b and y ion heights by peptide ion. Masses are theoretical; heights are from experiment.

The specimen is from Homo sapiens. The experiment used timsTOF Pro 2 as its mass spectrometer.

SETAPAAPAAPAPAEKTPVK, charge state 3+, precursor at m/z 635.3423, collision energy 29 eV
    217.082=35% [b2]
    318.130=30% [b3]
    343.234=32% [y3]
    389.167=26% [b4]
    435.258=38% [y8++]
    444.282=42% [y4]
    519.303=33% [y10++]
    554.822=47% [y11++]
    557.257=8% [b6]
    628.294=65% [b7]
    638.867=100% [y13++]
    674.385=27% [y14++]
    709.904=45% [y15++]
    758.430=59% [y16++]
    793.949=61% [y17++]
    844.473=8% [y18++]
    869.509=21% [y8]
    940.546=26% [y9]
    1037.599=49% [y10]
    1108.636=30% [y11]
    1179.673=29% [y12]
    1276.726=9% [y13]
    1347.763=27% [y14]

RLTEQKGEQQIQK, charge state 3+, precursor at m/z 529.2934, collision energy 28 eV
    270.192=77% [b2]
    407.233=77% [b7++]
    471.754=38% [b8++]
    500.283=100% [b4]
    516.314=63% [y4]
    535.783=49% [b9++]
    543.799=54% [y9++]
    599.812=29% [b10++]
    628.341=55% [b5]
    644.373=47% [y5]
    656.354=61% [b11++]
    756.436=35% [b6]
    773.415=11% [y6]
    813.458=21% [b7]
    830.437=50% [y7]
    958.532=27% [y8]
    1070.559=26% [b9]

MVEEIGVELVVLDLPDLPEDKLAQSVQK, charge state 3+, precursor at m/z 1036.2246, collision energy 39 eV
    231.116=67% [b2]
    360.159=61% [b3]
    461.272=14% [y4]
    489.201=82% [b4]
    589.330=44% [y5]
    602.285=50% [b5]
    621.838=40% [y11++]
    659.307=61% [b6]
    758.375=31% [b7]
    784.420=89% [y14++]
    840.962=74% [y15++]
    887.418=14% [b8]
    898.475=62% [y16++]
    955.017=14% [y17++]
    1000.502=28% [b9]
    1004.552=100% [y18++]
    1054.086=81% [y19++]
    1099.570=42% [b10]
    1110.628=51% [y20++]
    1175.149=68% [y21++]
    1198.639=32% [b11]
    1224.683=14% [y22++]
    1242.669=28% [y11]
    1253.194=31% [y23++]
    1309.736=57% [y24++]
    1311.723=17% [b12]
    1426.750=31% [b13]
    1438.779=14% [y26++]

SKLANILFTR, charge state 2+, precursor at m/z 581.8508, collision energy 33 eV
    216.134=64% [b2]
    276.167=34% [y2]
    329.218=59% [b3]
    400.255=64% [b4]
    423.235=36% [y3]
    536.319=100% [y4]
    649.403=56% [y5]
    763.446=85% [y6]
    834.483=79% [y7]
    947.567=98% [y8]

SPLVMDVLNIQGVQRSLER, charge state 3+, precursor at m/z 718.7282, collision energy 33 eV
    298.176=45% [b3]
    788.437=14% [y6]
    929.004=100% [y16++]
    985.546=92% [y17++]
    1034.073=90% [y18++]

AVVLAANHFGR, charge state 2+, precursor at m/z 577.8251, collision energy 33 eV
    270.181=46% [b3]
    379.209=9% [y3]
    383.265=9% [b4]
    516.268=32% [y4]
    630.311=9% [y5]
    701.348=61% [y6]
    772.385=100% [y7]
    776.441=8% [b8]
    885.469=34% [y8]
    984.537=8% [y9]

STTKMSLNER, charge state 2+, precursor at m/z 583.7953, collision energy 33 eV
    304.162=57% [y2]
    418.204=26% [y3]
    531.289=14% [y4]
    618.321=100% [y5]
    749.361=60% [y6]
    749.386=14% [b7]
    877.456=12% [y7]
    978.504=33% [y8]